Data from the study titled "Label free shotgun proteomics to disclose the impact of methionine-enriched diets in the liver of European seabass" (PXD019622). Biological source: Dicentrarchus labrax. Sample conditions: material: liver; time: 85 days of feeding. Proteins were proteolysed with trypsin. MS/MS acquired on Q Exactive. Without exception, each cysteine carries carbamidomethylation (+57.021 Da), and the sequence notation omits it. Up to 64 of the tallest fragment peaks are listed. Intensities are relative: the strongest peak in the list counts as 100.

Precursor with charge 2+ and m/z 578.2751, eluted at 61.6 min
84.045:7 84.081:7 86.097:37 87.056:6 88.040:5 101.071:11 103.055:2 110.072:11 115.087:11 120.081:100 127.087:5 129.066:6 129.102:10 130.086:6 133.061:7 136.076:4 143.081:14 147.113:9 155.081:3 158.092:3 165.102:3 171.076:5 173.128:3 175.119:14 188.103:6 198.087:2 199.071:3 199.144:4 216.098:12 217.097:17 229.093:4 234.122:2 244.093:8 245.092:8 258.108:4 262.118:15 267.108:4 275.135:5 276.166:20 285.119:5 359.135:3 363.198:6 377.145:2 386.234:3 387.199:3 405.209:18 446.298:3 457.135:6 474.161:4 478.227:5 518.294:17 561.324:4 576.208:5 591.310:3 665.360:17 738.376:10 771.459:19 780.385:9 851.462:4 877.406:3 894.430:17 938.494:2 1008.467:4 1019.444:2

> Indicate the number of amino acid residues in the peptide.
9 residues long.

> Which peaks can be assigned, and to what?
- imm F, 120.081
- imm L/I, 86.097
- y2, 276.166
- y3, 405.209
- y5, 665.360
- y4, 518.294
- y7, 894.430
- b2, 262.118
- y1, 175.119
- y6, 780.385
- b2-NH3, 245.092
- imm E-H2O, 84.045
- imm N, 87.056
- imm D, 88.040
- internal-NN, 229.093
- b4-NH3, 474.161
- y8, 1008.467
- y1-NH3, 158.092
- y3-H2O, 387.199
- b3-NH3, 359.135
- y7-NH3, 877.406
- a2, 234.122
- internal-NDF, 377.145

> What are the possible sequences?
#1 FNNDFIETR 0.99

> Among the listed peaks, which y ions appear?
y1, y2, y3, y4, y5, y6, y7 and y8.

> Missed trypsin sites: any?
Count: 0.

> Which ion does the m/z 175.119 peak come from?
m/z 175.119 = y1; the last residue (R), charge 1+.

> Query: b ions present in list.
b2.